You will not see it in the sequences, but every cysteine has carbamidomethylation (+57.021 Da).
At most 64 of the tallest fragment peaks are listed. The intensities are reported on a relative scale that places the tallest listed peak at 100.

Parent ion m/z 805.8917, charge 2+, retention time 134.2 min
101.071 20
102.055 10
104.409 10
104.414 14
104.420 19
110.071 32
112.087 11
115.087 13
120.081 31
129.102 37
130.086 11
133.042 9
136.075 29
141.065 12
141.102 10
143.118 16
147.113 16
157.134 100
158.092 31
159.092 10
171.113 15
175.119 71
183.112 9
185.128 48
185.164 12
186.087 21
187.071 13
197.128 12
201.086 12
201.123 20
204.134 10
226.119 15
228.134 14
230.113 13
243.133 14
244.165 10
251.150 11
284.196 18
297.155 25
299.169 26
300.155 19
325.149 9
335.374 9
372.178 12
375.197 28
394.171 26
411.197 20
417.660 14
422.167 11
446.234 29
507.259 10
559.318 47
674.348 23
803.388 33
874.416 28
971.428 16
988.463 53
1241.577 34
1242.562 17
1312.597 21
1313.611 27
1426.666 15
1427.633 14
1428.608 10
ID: ALNAD[-18.0106]GVNAEDIAAER
Estimated probability: 0.85
Mods: dehydration on D5
Formula: C66H107N21O26
Calculated monoisotopic mass: 1609.7696 Da
Precursor error: -0.5 ppm
Matched intensity: 54%
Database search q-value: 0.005
Protein: Elongation factor Ts (tsf, Q7WJ93)
Protein's organism: Bordetella bronchiseptica
Observed mass: 1609.769 Da
Order not shown by the fragments: A1-L2, D5-V7, A14-E15
Ions assigned:
| m/z | ion |
|---|---|
| 175.119 | y1 |
| 375.197 | y3 |
| 446.234 | y4 |
| 559.318 | y5 |
| 674.348 | y6 |
| 803.388 | y7 |
| 874.416 | y8 |
| 988.463 | y9 |
| 1241.577 | y12 |
| 1312.597 | y13 |
| 1426.666 | y14 |
| 185.128 | b2 |
| 299.169 | b3 |
| 158.092 | y1-NH3 |
| 971.428 | y9-NH3 |
| 157.134 | a2 |
| 186.087 | internal NA |
| 201.086 | internal AE |
| 228.134 | internal LN |
| 300.155 | internal DIA |
| 325.149 | internal AD[-18.0106]GV |
| 102.055 | imm(E) |
| 112.087 | imm(R-NH3) |
| 1313.611 | y13 iso1 |

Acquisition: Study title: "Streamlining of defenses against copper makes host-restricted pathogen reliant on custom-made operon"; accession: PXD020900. organism=Bordetella bronchiseptica. Sample conditions: material: cells; medium: Stainer-Scholte medium. Protease used: trypsin. The spectra were recorded on Q Exactive.